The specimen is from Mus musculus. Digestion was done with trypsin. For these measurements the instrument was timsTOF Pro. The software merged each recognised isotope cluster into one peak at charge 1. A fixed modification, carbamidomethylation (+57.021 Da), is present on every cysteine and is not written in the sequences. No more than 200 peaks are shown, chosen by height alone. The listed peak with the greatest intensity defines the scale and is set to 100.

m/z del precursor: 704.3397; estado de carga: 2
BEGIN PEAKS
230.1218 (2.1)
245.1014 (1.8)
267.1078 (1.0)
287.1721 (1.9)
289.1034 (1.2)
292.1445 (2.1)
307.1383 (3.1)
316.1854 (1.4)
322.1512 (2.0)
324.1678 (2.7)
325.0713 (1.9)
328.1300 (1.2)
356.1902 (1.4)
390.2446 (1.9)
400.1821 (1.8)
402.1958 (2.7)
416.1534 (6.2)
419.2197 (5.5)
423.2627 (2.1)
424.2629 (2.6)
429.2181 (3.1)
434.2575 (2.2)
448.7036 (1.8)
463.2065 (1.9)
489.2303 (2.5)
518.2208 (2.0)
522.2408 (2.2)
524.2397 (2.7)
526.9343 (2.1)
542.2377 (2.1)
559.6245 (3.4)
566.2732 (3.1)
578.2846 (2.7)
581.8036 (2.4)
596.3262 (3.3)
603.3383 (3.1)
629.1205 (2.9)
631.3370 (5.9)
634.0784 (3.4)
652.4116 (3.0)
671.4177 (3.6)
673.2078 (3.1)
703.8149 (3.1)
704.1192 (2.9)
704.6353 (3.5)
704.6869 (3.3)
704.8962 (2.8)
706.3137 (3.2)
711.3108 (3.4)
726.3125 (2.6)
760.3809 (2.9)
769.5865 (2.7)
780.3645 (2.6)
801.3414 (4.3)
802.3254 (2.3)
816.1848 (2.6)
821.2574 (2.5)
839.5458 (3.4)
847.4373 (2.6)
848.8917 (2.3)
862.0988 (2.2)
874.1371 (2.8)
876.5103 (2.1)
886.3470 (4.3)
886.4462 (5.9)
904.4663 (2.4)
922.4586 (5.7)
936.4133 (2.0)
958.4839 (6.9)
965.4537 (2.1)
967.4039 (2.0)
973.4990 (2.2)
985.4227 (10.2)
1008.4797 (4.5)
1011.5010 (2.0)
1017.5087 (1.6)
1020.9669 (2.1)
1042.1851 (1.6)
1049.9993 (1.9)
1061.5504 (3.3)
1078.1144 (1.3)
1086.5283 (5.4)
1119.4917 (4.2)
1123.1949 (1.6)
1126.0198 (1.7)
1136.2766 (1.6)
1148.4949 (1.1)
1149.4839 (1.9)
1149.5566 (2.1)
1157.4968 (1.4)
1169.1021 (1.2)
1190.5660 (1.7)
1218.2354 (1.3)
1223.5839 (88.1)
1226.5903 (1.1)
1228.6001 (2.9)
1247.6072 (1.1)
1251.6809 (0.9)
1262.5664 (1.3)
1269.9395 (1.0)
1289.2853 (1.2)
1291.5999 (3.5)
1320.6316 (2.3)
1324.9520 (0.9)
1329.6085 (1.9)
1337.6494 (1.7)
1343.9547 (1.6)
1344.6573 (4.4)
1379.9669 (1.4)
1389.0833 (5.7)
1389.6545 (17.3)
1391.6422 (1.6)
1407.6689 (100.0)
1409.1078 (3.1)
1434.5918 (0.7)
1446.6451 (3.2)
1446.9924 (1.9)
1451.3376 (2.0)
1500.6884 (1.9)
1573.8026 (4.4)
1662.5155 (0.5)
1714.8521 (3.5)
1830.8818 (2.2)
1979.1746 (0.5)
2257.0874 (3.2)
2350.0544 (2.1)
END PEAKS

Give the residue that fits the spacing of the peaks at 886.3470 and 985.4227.
The residue matching the gap of 99.0757 is valine (V), residue mass 99.0684.

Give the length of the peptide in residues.
12 amino acid residues.

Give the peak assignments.
423.26 y_3, 886.45 y_7, 1086.53 y_9, 1223.58 y_10, 1320.63 y_11, 322.15 b_3, 522.24 b_5, 726.31 b_7, 886.35 b_8, 985.42 b_9, 1148.49 b_10, 967.40 b_9-18, 1407.67 p

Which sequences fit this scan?
SPHEAGFCVYLK [very high]

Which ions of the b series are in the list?
b3, b5, b7, b8, b9 and b10.